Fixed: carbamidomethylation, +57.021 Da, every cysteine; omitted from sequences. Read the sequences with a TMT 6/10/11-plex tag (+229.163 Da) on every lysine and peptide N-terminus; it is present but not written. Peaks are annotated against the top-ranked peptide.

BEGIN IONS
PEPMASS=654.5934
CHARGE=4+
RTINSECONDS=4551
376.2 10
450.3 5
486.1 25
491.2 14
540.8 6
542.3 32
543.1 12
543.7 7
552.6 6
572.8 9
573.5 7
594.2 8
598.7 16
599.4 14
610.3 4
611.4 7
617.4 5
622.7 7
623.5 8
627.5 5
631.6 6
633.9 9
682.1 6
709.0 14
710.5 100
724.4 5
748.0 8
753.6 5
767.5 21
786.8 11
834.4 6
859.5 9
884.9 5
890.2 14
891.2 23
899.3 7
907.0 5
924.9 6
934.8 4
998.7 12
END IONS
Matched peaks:
- 376.2: y1
- 491.2: y2
- 710.5: y10^2+
- 899.3: b6
- 542.3: b8^2+
- 598.7: b9^2+
- 627.5: b10^2+
- 998.7: b16^2+
- 486.1: y6^2+ or b7^2+
Shortlist:
1. SLQDIIAILGM(ox)DELSEEDK with a sodium ion in place of a proton (+21.982 Da) (unlocalised) | 40%
2. something else | 60%

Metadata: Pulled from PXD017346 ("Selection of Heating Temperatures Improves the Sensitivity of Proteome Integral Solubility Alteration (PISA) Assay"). The sample was prepared from Homo sapiens. Sample details: material: cell line lysate. Cleavage enzyme: trypsin. Spectra were acquired by CID fragmentation; the instrument was Orbitrap Fusion. Fragment m/z values are accurate only to about 0.5.